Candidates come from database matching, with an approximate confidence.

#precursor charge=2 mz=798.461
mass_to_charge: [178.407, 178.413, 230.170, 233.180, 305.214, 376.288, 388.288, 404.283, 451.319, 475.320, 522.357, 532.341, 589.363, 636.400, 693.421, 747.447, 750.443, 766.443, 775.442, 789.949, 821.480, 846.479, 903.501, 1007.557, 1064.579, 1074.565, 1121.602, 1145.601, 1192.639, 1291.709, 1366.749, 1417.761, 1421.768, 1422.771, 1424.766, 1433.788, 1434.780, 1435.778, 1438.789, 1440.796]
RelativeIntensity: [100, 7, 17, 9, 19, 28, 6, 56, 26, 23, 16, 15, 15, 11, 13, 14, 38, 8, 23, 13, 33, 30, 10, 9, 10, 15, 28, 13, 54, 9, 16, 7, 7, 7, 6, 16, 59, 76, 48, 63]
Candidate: [+304.2071]-VAGGWAGGNAK[+304.2071] - almost certain, 99%
Modifications: a TMTpro tag on the N-terminus and a TMTpro tag on K11
Intensity explained: 53%
Backbone bonds with an ion: 10 of 10
From protein: Dihydropteridine reductase (QDPR, P09417)
Residues: 86-96
Order not shown by the fragments: none
Annotation:
305.214 → whole tag
376.288 → a1
404.283 → b1
451.319 → y1
475.320 → b2
522.357 → y2
532.341 → b3
589.363 → b4
636.400 → y3
693.421 → y4
747.447 → a5
750.443 → y5
775.442 → b5
789.949 → parent-NH3 2+
821.480 → y6
846.479 → b6
903.501 → b7
1007.557 → y7
1064.579 → y8
1074.565 → b9
1121.602 → y9
1145.601 → b10
1192.639 → y10

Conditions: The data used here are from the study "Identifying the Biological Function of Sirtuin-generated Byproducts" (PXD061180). Organism of origin: Homo sapiens. Enzymatic digestion was performed using trypsin. Tandem mass spectra were obtained on Orbitrap Fusion Lumos by means of HCD fragmentation.